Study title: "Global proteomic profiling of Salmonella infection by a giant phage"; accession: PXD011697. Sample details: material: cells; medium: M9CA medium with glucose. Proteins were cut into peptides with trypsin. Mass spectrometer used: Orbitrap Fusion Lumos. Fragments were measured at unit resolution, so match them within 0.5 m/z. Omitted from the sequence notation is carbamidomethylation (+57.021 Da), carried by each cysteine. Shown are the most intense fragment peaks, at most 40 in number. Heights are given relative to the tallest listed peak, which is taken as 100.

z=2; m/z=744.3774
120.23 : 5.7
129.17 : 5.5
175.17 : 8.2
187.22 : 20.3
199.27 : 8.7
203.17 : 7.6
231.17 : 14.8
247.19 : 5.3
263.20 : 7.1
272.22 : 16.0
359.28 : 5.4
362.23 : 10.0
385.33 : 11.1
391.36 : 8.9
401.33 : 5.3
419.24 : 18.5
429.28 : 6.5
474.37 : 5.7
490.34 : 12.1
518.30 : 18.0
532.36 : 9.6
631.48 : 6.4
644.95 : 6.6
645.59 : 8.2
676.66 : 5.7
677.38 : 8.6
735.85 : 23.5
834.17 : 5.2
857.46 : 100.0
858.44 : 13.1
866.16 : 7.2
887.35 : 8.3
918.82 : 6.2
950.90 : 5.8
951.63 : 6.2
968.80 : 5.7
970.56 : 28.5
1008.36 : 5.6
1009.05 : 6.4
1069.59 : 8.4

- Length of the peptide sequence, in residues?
  14 residues in total.

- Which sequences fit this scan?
  1. GVDFVIPGNDDAIR (confident)

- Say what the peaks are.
  y8 857.46, y9 970.56, b4 419.24, b5 518.30, b3 272.22, y8 isotope 858.44, a5 490.34, a4 391.36, y10 1069.59, y1 175.17, y8++ 429.28, b6 631.48, F immonium 120.23, y4 474.37, a2 129.17, y3 359.28, b4-H2O 401.33

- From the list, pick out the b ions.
  b3, b4, b5 and b6.